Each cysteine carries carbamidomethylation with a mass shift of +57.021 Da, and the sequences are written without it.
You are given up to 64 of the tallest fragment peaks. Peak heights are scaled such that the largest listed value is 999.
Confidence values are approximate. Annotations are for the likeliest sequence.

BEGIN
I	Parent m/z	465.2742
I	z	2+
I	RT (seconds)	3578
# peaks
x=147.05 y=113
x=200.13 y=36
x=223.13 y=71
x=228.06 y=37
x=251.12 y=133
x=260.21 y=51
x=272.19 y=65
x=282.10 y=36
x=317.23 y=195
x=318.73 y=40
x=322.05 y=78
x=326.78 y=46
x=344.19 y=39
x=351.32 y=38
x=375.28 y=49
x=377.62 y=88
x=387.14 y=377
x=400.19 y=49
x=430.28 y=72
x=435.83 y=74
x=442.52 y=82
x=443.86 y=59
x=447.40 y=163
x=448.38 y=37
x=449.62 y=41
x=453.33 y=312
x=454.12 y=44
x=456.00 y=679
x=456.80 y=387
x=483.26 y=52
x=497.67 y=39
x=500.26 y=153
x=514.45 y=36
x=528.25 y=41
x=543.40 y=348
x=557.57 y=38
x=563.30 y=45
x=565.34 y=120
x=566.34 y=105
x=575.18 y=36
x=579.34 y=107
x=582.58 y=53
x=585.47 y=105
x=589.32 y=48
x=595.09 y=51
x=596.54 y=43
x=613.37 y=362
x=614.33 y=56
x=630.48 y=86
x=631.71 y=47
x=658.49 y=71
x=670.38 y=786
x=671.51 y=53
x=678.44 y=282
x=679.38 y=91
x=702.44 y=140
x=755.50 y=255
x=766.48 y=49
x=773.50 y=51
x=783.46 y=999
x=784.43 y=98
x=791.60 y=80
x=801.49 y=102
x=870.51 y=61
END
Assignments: {"147.05": "y1", "260.21": "y2", "272.19": "b2", "317.23": "y3", "387.14": "b3", "430.28": "y4", "456.00": "p-18^2", "483.26": "b4-17", "500.26": "b4", "543.40": "y5", "613.37": "b5", "614.33": "b5 isotope", "658.49": "y6", "670.38": "b6", "671.51": "b6 isotope", "755.50": "y7-18 or a7", "766.48": "b7-17", "773.50": "y7", "783.46": "b7", "784.43": "b7 isotope"}
Peptide: RDDLLGLK
How sure: 0.99
Modified residues: none
Formula: C40H72N12O13
Cleavages seen: 7 of 7
Precursor neutral mass: 928.534 Da

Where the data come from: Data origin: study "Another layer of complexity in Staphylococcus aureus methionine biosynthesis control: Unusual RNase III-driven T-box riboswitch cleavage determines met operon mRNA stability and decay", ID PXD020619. Organism(s): Staphylococcus aureus subsp. aureus str. Newman. The proteins were cleaved with trypsin. Fragmentation was done with CID. Fragment m/z values are accurate only to about 0.5.